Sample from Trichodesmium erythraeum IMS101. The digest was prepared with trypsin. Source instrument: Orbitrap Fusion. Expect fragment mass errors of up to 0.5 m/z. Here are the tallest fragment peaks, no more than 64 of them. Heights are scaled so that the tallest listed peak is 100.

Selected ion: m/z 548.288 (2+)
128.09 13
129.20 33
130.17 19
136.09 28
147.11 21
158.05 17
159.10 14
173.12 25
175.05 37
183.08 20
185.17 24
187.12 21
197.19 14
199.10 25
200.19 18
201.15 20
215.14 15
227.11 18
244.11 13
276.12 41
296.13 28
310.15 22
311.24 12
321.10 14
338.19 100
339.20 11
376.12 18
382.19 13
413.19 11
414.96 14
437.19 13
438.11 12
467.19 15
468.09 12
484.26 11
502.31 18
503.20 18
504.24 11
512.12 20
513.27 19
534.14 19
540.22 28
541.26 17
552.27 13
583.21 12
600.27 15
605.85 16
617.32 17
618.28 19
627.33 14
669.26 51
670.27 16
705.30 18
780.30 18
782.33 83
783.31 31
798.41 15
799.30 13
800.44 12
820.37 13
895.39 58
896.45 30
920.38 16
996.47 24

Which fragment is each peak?
- imm. Y, 136.09
- y1-NH3, 158.05
- a2, 173.12
- y1, 175.05
- b2-H2O, 183.08
- b2, 201.15
- b3-H2O, 296.13
- y2-NH3, 321.10
- y2, 338.19
- y4, 540.22
- y5, 669.26
- y5 M+1, 670.27
- y6, 782.33
- y6 M+1, 783.31
- y7, 895.39
- y7 M+1, 896.45
- y8, 996.47

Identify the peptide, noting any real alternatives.
VTLLESDYR
How sure: 0.99
Close rivals: none

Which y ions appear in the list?
y1, y2, y4, y5, y6, y7 and y8.

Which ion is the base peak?
Peak m/z 338.19 -> y2: the last 2 residues (YR), charge 1+.